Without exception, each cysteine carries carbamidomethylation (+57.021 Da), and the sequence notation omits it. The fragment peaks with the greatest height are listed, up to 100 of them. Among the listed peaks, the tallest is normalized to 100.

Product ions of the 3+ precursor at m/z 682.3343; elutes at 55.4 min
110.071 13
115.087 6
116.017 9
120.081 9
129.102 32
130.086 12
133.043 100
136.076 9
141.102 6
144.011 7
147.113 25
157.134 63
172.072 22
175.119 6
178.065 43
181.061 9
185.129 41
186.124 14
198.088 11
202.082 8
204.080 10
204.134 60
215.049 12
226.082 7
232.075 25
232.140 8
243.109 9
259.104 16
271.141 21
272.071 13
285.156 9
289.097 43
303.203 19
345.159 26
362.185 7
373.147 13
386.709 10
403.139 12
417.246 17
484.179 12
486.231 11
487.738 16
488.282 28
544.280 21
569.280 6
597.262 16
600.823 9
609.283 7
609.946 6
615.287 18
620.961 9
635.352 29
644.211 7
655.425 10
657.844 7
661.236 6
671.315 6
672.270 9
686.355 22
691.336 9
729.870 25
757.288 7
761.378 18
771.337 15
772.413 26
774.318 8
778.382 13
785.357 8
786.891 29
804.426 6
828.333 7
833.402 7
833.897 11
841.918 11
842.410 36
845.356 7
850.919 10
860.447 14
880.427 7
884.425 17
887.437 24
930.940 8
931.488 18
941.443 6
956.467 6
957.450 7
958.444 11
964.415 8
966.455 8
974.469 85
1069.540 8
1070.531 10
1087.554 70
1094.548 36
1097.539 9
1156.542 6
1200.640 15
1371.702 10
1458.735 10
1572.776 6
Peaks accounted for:
y1: 147.113
y2: 204.134
y3: 303.203
y4: 417.246
y5: 488.282
y6: 635.352
y7: 772.413
y7(2+): 386.709
y8: 887.437
y9: 974.469
y9(2+): 487.738
y10: 1087.554
y10(2+): 544.280
y11: 1200.640
y11(2+): 600.823
y12(2+): 657.844
y13: 1371.702
y13(2+): 686.355
y14: 1458.735
y14(2+): 729.870
y15: 1572.776
y15(2+): 786.891
y16(2+): 850.919
y17(2+): 930.940
y17(3+): 620.961
y18(2+): 966.455
b2: 185.129
b3: 345.159
b8: 845.356
b9: 958.444
y1-H2O: 129.102
y1-NH3: 130.086
y2-H2O: 186.124
y9-H2O: 956.467
y9-NH3: 957.450
y10-H2O: 1069.540
y10-NH3: 1070.531
y15-NH3(2+): 778.382
y16-H2O(2+): 841.918
y16-NH3(2+): 842.410
b8-NH3: 828.333
a2: 157.134
int GN: 172.072
int NS: 202.082
int AC-CO: 204.080
int AC: 232.075
int QN: 243.109
int NSG: 259.104
int NVG: 271.141
int GNI: 285.156
int CQ: 289.097
int NSGN: 373.147
int CQN: 403.139
Imm-H: 110.071
Imm-F: 120.081
Imm-C(cam): 133.043
Suggested sequence: IACQNSGNILSDHFANVGK
Assignment confidence: high, 99%
Theoretical neutral mass: 2043.9796 Da | Precursor neutral mass: 2043.981 Da | Order not fixed by the main ion series: none

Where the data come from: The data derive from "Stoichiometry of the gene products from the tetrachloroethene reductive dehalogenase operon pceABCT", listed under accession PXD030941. Source organism: Dehalobacter restrictus. The sample was digested using trypsin. The fragmentation method was HCD, and the measurements were made on Orbitrap Exploris 480.